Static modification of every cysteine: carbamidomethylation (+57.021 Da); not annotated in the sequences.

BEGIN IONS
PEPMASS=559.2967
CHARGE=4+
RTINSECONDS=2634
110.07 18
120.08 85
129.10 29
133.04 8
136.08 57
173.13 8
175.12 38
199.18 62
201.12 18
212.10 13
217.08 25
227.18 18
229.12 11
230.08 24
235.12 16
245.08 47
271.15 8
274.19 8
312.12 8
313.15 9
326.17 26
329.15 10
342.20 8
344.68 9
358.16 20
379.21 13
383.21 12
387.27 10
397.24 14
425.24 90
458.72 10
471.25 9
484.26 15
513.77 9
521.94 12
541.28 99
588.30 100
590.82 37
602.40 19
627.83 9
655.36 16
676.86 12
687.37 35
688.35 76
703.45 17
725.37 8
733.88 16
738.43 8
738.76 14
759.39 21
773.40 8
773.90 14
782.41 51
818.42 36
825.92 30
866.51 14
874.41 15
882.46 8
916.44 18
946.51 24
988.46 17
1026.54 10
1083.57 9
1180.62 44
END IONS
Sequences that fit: {"LLDELSPNTAPHKYYIGFR": "99%"}
PTMs: none
Monoisotopic mass: 2233.1532 Da
Share of listed intensity explained: 51%
Backbone bonds with an ion: 14 of 18
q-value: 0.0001
Protein: Ferrochelatase, mitochondrial (FECH, P22830)
Organism: Homo sapiens
Precursor neutral mass: 2233.158 Da
Labelled peaks:
- y1 +R, 175.12
- y3 +GF, 379.21
- y5 +YI, 655.36
- y6 +Y, 818.42
- y7 +K, 946.51
- y8 +H, 1083.57
- y9 +P, 1180.62
- y9++, 590.82
- y11++ +TA, 676.86
- y12++ +N, 733.88
- y13++ +P, 782.41
- y13+++, 521.94
- y14++ +S, 825.92
- b2 +LL, 227.18
- b3 +D, 342.20
- b4 +E, 471.25
- b8, 882.46
- y12-NH3++, 725.37
- y13-H2O++, 773.40
- y13-NH3++, 773.90
- a2, 199.18
- internal-LS-CO, 173.13
- internal-LS, 201.12
- internal-PN, 212.10
- internal-DE-CO, 217.08
- internal-LD, 229.12
- internal-PH, 235.12
- internal-DE, 245.08
- internal-PNT, 313.15
- internal-LDE, 358.16
- H immonium, 110.07
- F immonium, 120.08
- Y immonium, 136.08
Probable second peptide in the scan: M[Oxidation]EFDICYTSVLKR/3 at m/z 559.94, with y5 602.40, y6 703.45, y7 866.51, y8 1026.54

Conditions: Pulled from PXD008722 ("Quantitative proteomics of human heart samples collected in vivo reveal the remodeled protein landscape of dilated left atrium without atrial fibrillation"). The biological source of the sample is Homo sapiens. Recorded for this sample: material: right atrium biopsy; clinical group: mitral valve regurgitation; fraction: 5. Peptides were generated by digestion with trypsin. The spectra come from Q Exactive, and fragmentation was by HCD.